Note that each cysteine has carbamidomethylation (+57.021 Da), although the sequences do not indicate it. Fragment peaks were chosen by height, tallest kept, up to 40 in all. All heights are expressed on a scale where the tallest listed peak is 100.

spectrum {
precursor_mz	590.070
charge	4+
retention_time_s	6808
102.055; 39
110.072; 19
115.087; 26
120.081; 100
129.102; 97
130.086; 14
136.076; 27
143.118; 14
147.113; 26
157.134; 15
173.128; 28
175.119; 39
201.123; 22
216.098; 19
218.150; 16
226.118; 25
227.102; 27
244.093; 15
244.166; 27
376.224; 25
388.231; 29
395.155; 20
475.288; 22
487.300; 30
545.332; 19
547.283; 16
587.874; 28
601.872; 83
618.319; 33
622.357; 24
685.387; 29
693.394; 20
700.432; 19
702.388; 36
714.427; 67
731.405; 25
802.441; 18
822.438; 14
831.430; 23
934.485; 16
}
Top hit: FKAQLKDPQGPGPGLEAFVSAAK at M+1 [unlikely, 35%] or FKAQLKDPQ(+0.98)GPGPGLEAFVSAAK [unlikely, 25%] or FKAQ(+0.98)LKDPQGPGPGLEAFVSAAK [unlikely, 25%]
Protein match: Nucleolar pre-ribosomal-associated protein 1 (URB1, O60287)
Peak annotations for the leading candidate:
m/z 102.055: immonium E
m/z 120.081: immonium F
m/z 129.102: y1-H2O
m/z 130.086: y1-NH3
m/z 147.113: y1
m/z 201.123: y2-NH3
m/z 218.150: y2
m/z 376.224: y4
m/z 475.288: y5
m/z 622.357: y6
m/z 693.394: y7
m/z 822.438: y8
Probably co-isolated: FDLALAATEAR, charge 2, m/z 589.31; its peaks: y1 175.119, y5 547.283, y6 618.319, b7 702.388, y7 731.405, y8 802.441

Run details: This one is from Homo sapiens. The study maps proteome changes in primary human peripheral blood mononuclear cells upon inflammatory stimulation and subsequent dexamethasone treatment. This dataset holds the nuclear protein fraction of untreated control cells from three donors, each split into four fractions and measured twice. Recorded for this sample: material: peripheral blood mononuclear cells; treatment: untreated control; extract: nuclear proteins; method: Q Exactive LC-MS/MS. Proteolysis was carried out with trypsin. Fragmentation: HCD.